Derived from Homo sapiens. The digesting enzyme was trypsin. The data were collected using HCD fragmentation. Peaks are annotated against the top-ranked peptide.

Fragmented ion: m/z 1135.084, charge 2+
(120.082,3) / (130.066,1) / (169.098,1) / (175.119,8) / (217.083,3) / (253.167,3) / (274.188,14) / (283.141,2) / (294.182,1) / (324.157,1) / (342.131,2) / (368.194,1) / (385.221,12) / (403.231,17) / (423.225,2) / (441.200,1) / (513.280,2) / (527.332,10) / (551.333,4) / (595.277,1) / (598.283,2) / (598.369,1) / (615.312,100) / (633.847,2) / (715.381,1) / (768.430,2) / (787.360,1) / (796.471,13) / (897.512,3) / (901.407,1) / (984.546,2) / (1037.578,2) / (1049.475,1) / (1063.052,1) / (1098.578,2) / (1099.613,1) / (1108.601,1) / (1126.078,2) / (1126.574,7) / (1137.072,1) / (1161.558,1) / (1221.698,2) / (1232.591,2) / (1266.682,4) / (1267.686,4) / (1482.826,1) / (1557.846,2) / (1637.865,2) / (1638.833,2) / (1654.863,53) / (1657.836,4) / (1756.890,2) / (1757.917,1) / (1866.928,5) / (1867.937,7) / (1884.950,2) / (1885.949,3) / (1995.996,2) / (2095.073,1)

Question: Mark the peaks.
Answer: 175.119: y1 +R, 274.188: y2 +V, 403.231: y3 +E, 615.312: y5 +PD, 787.360: y7 +GD, 901.407: y8 +N, 1161.558: y10 +IF, 1232.591: y11 +A, 1756.890: y16, 1884.950: y17 +Q, 385.221: b3 +LRD, 513.280: b4 +Q, 1037.578: b9, 1221.698: b11 +AI, 1654.863: b15, 1866.928: b17 +PD, 1995.996: b18 +E, 598.283: y5-NH3, 1867.937: y17-NH3, 253.167: b2-NH3, 368.194: b3-NH3, 1126.078: precursor-H2O(2+), 1126.574: precursor-NH3(2+), 342.131: internal PDE, 441.200: internal PDEV, 120.082: immonium F, 1885.949: y17 13C

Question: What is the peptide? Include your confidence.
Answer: LRDQPSLVQAIFNGDPDEVR, very high
Likely interfering peptide: EAPPVEGDSEGAM(ox)WTAVFDEPANSTPTAPGVVR, charge 3, m/z 1134.20; its peaks: 527.332: y5, 598.369: y6, 796.471: y8, 897.512: y9, 984.546: y10, 1266.682: y13